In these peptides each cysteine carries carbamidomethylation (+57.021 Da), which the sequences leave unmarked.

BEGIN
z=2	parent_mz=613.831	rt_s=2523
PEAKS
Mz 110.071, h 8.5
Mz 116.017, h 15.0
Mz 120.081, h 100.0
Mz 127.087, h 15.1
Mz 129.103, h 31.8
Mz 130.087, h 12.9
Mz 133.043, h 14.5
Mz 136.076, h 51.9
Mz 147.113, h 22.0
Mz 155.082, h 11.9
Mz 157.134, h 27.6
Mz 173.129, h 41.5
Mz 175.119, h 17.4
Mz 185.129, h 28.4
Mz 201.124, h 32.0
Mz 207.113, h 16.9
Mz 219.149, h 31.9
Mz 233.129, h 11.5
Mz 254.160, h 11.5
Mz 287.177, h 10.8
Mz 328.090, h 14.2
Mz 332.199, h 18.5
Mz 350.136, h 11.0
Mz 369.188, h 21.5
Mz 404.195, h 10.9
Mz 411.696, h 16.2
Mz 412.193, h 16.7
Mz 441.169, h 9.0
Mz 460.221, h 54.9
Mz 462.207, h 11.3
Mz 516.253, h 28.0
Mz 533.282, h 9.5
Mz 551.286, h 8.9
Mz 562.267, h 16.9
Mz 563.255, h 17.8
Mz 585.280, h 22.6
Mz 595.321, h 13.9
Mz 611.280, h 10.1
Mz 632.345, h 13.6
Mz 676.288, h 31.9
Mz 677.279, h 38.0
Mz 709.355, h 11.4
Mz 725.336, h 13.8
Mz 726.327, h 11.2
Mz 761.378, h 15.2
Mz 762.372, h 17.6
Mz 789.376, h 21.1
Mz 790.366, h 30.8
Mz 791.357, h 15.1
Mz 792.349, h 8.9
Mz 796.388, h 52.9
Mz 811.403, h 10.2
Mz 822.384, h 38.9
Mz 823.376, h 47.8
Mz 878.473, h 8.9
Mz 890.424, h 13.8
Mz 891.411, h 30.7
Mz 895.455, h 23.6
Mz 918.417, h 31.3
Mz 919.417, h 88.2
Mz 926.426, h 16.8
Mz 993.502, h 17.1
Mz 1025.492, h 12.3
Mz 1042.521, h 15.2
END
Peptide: LAFVSSAGAFEK - secure
Modified residues: none
Elemental formula: C57H87N13O17
Monoisotopic mass: 1225.6343 Da
Share of listed intensity explained: 25%
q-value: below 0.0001
Measured neutral mass: 1225.647 Da
Order not fixed by the main ion series: L1-A2, S6-A7, G8-E11
Interpreted peaks: {"imm(F)": 120.081, "y8": 796.388, "y1-H2O": 129.103, "b2": 185.129, "a2": 157.134, "y9": 895.455, "y1": 147.113, "b3": 332.199, "y10": 1042.521, "y1-NH3": 130.087, "y10-NH3": 1025.492, "y7": 709.355, "y5": 551.286}

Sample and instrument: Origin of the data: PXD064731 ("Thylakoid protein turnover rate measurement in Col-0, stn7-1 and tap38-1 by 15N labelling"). Derived from Arabidopsis thaliana. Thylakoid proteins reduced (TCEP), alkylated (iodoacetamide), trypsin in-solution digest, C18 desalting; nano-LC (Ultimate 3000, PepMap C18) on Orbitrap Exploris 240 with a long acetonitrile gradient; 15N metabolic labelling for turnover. Sample conditions: strain: Col-0; genotype: wild type; treatment: 15N metabolic labelling. Digestion enzyme: trypsin. Precursors were fragmented using HCD; instrument: Orbitrap Exploris 240.